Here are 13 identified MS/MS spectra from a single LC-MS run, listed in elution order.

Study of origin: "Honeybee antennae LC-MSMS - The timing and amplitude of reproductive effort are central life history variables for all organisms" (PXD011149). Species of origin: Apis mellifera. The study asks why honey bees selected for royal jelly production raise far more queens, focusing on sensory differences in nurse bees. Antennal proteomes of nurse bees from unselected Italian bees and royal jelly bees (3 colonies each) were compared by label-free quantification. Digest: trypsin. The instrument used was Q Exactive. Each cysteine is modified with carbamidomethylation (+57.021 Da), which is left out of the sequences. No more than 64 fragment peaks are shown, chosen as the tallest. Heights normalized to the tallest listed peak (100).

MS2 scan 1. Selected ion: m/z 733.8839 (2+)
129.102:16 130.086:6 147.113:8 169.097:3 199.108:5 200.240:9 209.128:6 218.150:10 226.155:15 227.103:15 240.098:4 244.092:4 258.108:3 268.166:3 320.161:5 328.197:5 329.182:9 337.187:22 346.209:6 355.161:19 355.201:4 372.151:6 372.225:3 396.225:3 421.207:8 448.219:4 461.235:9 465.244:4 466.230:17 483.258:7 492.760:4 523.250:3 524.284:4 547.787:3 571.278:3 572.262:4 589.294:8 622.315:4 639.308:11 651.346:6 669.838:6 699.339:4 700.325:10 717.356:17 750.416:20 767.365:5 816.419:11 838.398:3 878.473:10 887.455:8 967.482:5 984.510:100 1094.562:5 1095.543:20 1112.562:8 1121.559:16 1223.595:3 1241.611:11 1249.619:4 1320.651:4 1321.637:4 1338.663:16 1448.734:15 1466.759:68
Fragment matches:
y(1): 147.113
y(2): 218.150
y(3): 346.209
y(4): 461.235
y(5): 589.294
y(6): 717.356
y(7): 816.419
y(8): 887.455
y(9): 984.510
y(9)^2+: 492.760
y(10): 1112.562
y(11): 1241.611
y(12): 1338.663
y(12)^2+: 669.838
b(2): 226.155
b(3): 355.201
b(4): 483.258
b(6): 651.346
b(7): 750.416
b(8): 878.473
b(10): 1121.559
b(11): 1249.619
b(12): 1320.651
y(1)-H2O: 129.102
y(1)-NH3: 130.086
y(3)-H2O: 328.197
y(3)-NH3: 329.182
y(5)-H2O: 571.278
y(5)-NH3: 572.262
y(6)-H2O: 699.339
y(6)-NH3: 700.325
y(9)-NH3: 967.482
y(10)-H2O: 1094.562
y(10)-NH3: 1095.543
y(10)-H2O^2+: 547.787
y(11)-H2O: 1223.595
y(12)-NH3: 1321.637
b(2)-NH3: 209.128
b(3)-H2O: 337.187
b(4)-H2O: 465.244
b(4)-NH3: 466.230
parent: 1466.759
int(PA): 169.097
int(PE-CO): 199.108
int(PE): 227.103
int(EQ-H2O): 240.098
int(QD): 244.092
int(EQ): 258.108
int(PAV): 268.166
int(PEQ): 355.161
int(QQD): 372.151
int(QPAV): 396.225
int(PEQPA): 523.250
int(PAVQQ): 524.284
int(PEQPAV): 622.315
int(PAVQQD): 639.308
Rank 1: KPEQPAVQQDQAK
Certainty: 99%
Also possible: none close
Calculated monoisotopic mass: 1465.7525 Da
Species: Apis mellifera

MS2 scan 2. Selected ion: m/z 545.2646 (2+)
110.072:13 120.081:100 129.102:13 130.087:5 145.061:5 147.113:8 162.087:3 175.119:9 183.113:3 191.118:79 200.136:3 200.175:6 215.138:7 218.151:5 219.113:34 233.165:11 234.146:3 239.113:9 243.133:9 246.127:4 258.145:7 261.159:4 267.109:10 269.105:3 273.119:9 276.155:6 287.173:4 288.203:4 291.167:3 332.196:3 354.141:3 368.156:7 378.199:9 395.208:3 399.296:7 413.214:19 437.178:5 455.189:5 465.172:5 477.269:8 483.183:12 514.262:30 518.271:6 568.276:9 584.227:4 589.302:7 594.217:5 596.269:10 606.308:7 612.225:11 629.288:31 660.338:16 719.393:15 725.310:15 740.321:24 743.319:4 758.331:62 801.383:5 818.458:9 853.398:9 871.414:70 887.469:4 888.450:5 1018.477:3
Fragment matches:
y(1): 147.113
y(2): 276.155
y(3): 413.214
y(4): 514.262
y(5): 629.288
y(6): 758.331
y(7): 871.414
y(8): 1018.477
b(2): 219.113
b(3): 332.196
y(1)-H2O: 129.102
y(1)-NH3: 130.087
y(2)-H2O: 258.145
y(6)-H2O: 740.321
y(7)-H2O: 853.398
a(2): 191.118
int(LE-CO): 215.138
int(FL-CO): 233.165
int(TH): 239.113
int(LE): 243.133
int(FL): 261.159
int(HE): 267.109
int(DTH): 354.141
int(THE): 368.156
int(EDTH): 483.183
immonium H: 110.072
immonium F: 120.081
Rank 1: AFLEDTHEK
Certainty: 99%
Also possible: none close
Calculated monoisotopic mass: 1088.5138 Da
Species: Apis mellifera

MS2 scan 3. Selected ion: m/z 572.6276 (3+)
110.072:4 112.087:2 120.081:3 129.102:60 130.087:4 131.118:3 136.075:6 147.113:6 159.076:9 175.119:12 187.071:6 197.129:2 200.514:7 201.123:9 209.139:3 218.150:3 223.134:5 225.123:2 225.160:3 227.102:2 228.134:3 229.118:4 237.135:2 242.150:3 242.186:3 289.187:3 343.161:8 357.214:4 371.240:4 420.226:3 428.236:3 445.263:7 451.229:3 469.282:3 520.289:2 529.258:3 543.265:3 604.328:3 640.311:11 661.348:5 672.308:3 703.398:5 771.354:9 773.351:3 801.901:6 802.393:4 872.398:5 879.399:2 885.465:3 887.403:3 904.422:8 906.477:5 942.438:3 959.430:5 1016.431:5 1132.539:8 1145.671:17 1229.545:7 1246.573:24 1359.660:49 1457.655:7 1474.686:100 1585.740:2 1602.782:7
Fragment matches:
y(1): 175.119
y(3): 445.263
y(3)^2+: 223.134
y(7): 904.422
y(9): 1132.539
y(10): 1246.573
y(11): 1359.660
y(12): 1474.686
y(13): 1602.782
y(13)^2+: 801.901
b(2): 242.186
b(3): 357.214
y(3)-NH3: 428.236
y(4)-NH3: 543.265
y(5)-NH3: 672.308
y(6)-NH3: 773.351
y(7)-NH3: 887.403
y(8)-NH3: 1016.431
y(10)-NH3: 1229.545
y(12)-NH3: 1457.655
b(2)-NH3: 225.160
int(DI-CO): 201.123
int(IN): 228.134
int(DI): 229.118
int(DIN): 343.161
immonium R-NH3: 112.087
Rank 1: LKDINVENTEDNRR
Certainty: 99%
Also possible: none close
Calculated monoisotopic mass: 1714.8598 Da
Species: Apis mellifera
Probable co-eluting peptide: DASTMGYMAAK, 2+, precursor 573.25. Ions: y(1) 147.113, b(2) 187.071, y(2) 218.150, y(3) 289.187, y(4) 420.226, y(6) 640.311, y(7) 771.354, y(8) 872.398, y(9) 959.430

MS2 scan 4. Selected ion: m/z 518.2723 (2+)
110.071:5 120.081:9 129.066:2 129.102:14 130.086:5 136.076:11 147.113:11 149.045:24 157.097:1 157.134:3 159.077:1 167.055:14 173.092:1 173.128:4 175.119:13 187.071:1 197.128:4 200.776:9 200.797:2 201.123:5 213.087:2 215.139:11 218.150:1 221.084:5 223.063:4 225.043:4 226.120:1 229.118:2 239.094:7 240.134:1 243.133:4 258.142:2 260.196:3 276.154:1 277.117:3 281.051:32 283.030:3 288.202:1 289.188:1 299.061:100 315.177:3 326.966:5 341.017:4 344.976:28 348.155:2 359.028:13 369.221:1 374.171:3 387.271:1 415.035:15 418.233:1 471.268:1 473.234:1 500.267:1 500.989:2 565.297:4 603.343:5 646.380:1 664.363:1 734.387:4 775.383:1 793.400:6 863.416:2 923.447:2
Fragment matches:
y(1): 147.113
y(2): 218.150
y(3): 289.188
y(4): 418.233
y(5): 565.297
y(6): 664.363
y(7): 793.400
b(2): 243.133
y(1)-H2O: 129.102
y(1)-NH3: 130.086
y(2)-NH3: 201.123
a(2): 215.139
immonium F: 120.081
Rank 1: LEEVFEAAK
Certainty: 90%
Also possible: none close
Calculated monoisotopic mass: 1034.5284 Da
Species: Apis mellifera

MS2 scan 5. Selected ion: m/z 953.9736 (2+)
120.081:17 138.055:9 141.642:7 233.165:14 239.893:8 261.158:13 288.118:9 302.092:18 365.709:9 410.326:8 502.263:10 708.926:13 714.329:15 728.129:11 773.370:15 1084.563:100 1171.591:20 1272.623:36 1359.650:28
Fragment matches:
y(4): 502.263
y(7): 773.370
y(10): 1084.563
y(11): 1171.591
y(12): 1272.623
y(13): 1359.650
b(2): 261.158
a(2): 233.165
int(TDA): 288.118
immonium F: 120.081
Rank 1: LFTDASTSPLTSPSPETR
Certainty: 90%
Also possible: none close
Calculated monoisotopic mass: 1905.9320 Da
Species: Apis mellifera

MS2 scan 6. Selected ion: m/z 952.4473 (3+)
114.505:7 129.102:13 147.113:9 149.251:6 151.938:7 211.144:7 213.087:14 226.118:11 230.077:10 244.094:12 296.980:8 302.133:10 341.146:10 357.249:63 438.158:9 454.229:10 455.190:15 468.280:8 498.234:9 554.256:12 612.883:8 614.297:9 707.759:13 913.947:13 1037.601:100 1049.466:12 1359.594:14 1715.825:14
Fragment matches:
y(1): 147.113
y(3): 357.249
y(9): 1037.601
b(2): 213.087
b(3): 341.146
b(4): 455.190
b(5): 554.256
y(1)-H2O: 129.102
y(4)-NH3: 468.280
y(16)-H2O^2+: 913.947
b(4)-NH3: 438.158
int(PL): 211.144
int(PQ): 226.118
int(DN): 230.077
int(PDIQ): 454.229
Rank 1: DPQNVDNVEEPDEEAHPDIQVQPLK
Certainty: 90%
Also possible: none close
Calculated monoisotopic mass: 2854.3257 Da
Species: Apis mellifera

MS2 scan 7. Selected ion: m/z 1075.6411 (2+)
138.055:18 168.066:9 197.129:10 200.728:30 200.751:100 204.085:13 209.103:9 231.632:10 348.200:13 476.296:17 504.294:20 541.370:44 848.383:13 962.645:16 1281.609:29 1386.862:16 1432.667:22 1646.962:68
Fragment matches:
y(5): 541.370
y(9): 962.645
y(13): 1386.862
y(15): 1646.962
b(2): 197.129
b(5): 504.294
a(5): 476.296
Rank 1: VPVAHPYPVEVPKPVPVVVK
Certainty: 90%
Also possible: none close
Calculated monoisotopic mass: 2149.2663 Da
Species: Apis mellifera

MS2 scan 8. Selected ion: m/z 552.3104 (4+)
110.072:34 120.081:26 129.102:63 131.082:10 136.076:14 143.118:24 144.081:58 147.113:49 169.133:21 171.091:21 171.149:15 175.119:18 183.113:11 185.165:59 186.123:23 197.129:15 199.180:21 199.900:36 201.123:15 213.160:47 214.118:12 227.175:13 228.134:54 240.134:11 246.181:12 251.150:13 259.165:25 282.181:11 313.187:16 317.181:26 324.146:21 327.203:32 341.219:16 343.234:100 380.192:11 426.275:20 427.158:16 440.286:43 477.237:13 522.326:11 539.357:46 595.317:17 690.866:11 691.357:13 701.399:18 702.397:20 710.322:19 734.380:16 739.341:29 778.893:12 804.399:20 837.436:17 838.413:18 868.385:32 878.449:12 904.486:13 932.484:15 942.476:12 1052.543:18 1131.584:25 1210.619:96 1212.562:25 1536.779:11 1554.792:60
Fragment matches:
y(1): 147.113
y(2): 246.181
y(3): 343.234
y(5): 595.317
y(9): 1052.543
y(11): 1210.619
y(13)^2+: 690.866
y(14)^2+: 734.380
y(15): 1554.792
b(2): 213.160
b(4): 440.286
b(5): 539.357
y(1)-H2O: 129.102
y(15)-H2O: 1536.779
b(5)-NH3: 522.326
a(2): 185.165
int(LNV): 327.203
int(LLN): 341.219
immonium H: 110.072
Rank 1: VLLNVISSGISASQNKHDPVK
Certainty: 99%
Also possible: none close
Calculated monoisotopic mass: 2205.2117 Da
Species: Apis mellifera

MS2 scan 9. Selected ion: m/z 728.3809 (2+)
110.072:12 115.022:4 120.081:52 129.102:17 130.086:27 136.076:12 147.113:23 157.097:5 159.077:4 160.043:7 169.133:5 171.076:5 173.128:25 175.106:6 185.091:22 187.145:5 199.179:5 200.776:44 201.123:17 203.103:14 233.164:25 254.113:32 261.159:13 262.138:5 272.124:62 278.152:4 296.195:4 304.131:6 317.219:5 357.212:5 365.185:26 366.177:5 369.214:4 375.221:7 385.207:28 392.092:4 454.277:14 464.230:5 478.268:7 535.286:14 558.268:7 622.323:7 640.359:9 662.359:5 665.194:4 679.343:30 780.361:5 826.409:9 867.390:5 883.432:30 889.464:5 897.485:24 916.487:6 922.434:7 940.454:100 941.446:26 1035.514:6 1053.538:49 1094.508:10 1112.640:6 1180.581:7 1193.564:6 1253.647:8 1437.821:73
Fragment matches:
y(1): 147.113
y(2): 278.152
y(3): 365.185
y(4): 478.268
y(5): 535.286
y(6): 622.323
y(7): 679.343
y(8): 826.409
y(9): 883.432
y(10): 940.454
y(11): 1053.538
y(13): 1253.647
b(2): 203.103
y(1)-H2O: 129.102
y(1)-NH3: 130.086
b(2)-H2O: 185.091
b(3)-H2O: 272.124
b(4)-H2O: 385.207
a(2): 175.106
a(3): 262.138
int(SI-CO): 173.128
int(SI): 201.123
immonium F: 120.081
Rank 1: TTSILGGFGSGLSMK
Certainty: 99%
Also possible: none close
Calculated monoisotopic mass: 1454.7439 Da
Species: Apis mellifera

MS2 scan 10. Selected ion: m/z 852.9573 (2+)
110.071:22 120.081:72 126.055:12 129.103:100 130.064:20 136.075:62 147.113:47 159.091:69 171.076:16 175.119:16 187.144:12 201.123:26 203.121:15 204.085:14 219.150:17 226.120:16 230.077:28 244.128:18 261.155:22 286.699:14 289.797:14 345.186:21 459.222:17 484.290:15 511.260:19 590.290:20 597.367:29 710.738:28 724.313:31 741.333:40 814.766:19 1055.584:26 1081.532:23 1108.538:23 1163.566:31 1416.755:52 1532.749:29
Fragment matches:
y(1): 147.113
y(2): 261.155
y(10): 1108.538
b(4): 484.290
b(5): 597.367
b(9): 1055.584
y(1)-H2O: 129.103
y(2)-NH3: 244.128
int(PVFD): 459.222
immonium F: 120.081
Rank 1: VRDLLPVFDNAGFNK
Certainty: 90%
Also possible: none close
Calculated monoisotopic mass: 1703.8995 Da
Species: Apis mellifera

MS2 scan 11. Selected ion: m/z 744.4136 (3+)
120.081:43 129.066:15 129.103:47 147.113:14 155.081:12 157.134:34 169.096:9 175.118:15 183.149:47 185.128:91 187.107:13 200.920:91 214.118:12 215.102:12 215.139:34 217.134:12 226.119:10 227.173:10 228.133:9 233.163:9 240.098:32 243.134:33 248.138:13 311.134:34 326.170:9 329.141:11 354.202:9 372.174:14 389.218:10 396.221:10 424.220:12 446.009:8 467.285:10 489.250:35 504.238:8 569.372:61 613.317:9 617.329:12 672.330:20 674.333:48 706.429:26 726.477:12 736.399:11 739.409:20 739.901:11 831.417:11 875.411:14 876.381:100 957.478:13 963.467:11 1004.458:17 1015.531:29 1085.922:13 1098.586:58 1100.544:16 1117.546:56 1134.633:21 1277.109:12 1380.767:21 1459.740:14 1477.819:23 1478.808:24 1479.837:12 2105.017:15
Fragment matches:
y(1): 175.118
y(5): 569.372
y(6): 706.429
y(8)^2+: 467.285
y(10): 1134.633
y(12): 1380.767
y(13): 1477.819
y(13)^2+: 739.409
b(3): 329.141
b(2)-H2O: 240.098
b(3)-H2O: 311.134
b(4)-H2O: 424.220
b(7)-H2O: 736.399
immonium F: 120.081
Rank 1: EQAIVNVPFVNSNIHPAIIR
Certainty: 90%
Also possible: none close
Calculated monoisotopic mass: 2230.2222 Da
Species: Apis mellifera

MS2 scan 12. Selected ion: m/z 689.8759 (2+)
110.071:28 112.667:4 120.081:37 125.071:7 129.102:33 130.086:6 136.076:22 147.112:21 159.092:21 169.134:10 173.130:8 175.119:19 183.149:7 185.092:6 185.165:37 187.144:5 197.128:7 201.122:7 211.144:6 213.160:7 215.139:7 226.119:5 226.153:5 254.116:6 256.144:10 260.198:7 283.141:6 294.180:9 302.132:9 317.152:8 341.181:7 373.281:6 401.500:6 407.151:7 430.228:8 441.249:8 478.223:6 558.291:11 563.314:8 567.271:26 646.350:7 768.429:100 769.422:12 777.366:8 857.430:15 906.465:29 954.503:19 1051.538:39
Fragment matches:
y(1): 147.112
y(4): 558.291
y(6): 768.429
y(7): 954.503
b(2): 213.160
y(1)-H2O: 129.102
y(1)-NH3: 130.086
a(2): 185.165
int(PL-CO): 183.149
int(LT-CO): 187.144
int(LT-H2O): 197.128
int(PL): 211.144
int(LT): 215.139
immonium F: 120.081
immonium Y: 136.076
immonium W: 159.092
Rank 1: IVDPWPLTFYK
Certainty: 98%
Also possible: none close
Calculated monoisotopic mass: 1377.7333 Da
Species: Apis mellifera

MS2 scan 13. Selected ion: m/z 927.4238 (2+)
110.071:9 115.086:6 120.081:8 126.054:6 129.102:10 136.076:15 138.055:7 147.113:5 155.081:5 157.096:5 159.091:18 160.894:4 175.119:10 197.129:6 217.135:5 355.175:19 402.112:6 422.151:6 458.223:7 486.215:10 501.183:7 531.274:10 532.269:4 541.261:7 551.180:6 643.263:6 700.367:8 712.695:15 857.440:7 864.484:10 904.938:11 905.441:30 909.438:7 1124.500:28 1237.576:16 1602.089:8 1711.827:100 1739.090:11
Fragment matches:
y(1): 175.119
y(4): 531.274
y(9): 1124.500
y(10): 1237.576
b(4): 486.215
a(4): 458.223
int(PWA): 355.175
immonium F: 120.081
immonium W: 159.091
Rank 1: MPWAMITEFSEPVCR
Certainty: 90%
Also possible: none close
Calculated monoisotopic mass: 1852.8310 Da
Species: Apis mellifera